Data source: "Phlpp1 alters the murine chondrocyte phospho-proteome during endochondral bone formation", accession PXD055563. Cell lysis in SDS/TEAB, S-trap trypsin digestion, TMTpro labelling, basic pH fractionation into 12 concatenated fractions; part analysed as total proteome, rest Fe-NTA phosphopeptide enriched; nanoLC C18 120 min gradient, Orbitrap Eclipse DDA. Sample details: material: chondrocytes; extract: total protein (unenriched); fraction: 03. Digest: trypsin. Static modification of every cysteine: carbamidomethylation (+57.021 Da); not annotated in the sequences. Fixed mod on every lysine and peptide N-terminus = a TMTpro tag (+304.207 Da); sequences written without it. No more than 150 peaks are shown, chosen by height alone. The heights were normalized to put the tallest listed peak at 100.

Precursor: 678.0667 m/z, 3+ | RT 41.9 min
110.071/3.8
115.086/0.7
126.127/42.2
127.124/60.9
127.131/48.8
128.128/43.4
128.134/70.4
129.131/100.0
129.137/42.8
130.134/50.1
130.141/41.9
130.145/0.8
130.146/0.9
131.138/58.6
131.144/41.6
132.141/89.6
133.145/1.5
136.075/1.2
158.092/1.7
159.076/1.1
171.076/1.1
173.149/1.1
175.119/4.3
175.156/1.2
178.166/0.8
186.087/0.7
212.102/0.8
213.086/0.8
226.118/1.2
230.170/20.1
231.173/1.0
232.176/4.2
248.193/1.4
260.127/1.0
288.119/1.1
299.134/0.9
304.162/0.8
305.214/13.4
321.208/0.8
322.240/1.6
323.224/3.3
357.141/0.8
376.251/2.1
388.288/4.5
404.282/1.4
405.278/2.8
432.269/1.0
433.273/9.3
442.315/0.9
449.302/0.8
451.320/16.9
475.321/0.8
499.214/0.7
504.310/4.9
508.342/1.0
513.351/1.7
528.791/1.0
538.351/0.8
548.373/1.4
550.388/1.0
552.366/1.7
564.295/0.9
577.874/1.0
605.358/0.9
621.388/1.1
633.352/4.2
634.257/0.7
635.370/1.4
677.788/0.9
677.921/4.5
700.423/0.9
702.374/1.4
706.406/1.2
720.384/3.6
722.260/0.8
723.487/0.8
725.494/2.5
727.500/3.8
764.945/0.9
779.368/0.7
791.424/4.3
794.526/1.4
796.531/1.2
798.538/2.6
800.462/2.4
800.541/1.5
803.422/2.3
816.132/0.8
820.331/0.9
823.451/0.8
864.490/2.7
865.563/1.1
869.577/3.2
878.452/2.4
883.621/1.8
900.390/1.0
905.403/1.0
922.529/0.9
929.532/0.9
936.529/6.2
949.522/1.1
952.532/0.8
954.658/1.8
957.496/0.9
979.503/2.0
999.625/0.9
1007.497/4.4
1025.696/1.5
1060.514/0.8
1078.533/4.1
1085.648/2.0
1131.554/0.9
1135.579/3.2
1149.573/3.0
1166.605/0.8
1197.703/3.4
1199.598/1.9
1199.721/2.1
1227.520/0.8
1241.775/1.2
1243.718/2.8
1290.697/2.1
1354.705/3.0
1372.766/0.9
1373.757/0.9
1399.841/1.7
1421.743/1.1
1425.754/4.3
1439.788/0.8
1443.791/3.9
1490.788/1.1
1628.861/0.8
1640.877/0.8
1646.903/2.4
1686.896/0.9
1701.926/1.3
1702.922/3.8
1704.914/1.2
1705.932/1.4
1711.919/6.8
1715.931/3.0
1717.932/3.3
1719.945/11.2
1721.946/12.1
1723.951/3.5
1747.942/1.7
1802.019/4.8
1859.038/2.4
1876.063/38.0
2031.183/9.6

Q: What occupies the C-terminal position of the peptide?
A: The residue is lysine (K).

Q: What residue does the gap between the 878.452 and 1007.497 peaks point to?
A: Spacing 129.045 -> glutamate (E), residue mass 129.043.

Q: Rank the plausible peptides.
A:
1) QAESASEAAKK (prob. 99%)

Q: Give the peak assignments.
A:
reporter ion: 126.127
reporter ion: 127.124
reporter ion: 127.131
reporter ion: 128.128
reporter ion: 128.134
reporter ion: 129.131
reporter ion: 129.137
reporter ion: 130.134
reporter ion: 130.141
reporter ion: 130.145
reporter ion: 130.146
reporter ion: 131.138
reporter ion: 131.144
reporter ion: 132.141
reporter ion: 133.145
internal AES: 288.119
cleaved tag: 305.214
a1: 405.278
b1: 433.273
y2++: 442.315
y1: 451.320
b2: 504.310
y4++: 513.351
y5++: 577.874
a3: 605.358
y6++: 621.388
b3: 633.352
y8++: 700.423
b4-H2O: 702.374
b4: 720.384
y9++: 764.945
b5: 791.424
y10++: 800.462
b6: 878.452
y2: 883.621
y3: 954.658
a7: 979.503
b7: 1007.497
y4: 1025.696
b8-H2O: 1060.514
b8: 1078.533
b9-H2O: 1131.554
b9: 1149.573
y6: 1241.775
y8: 1399.841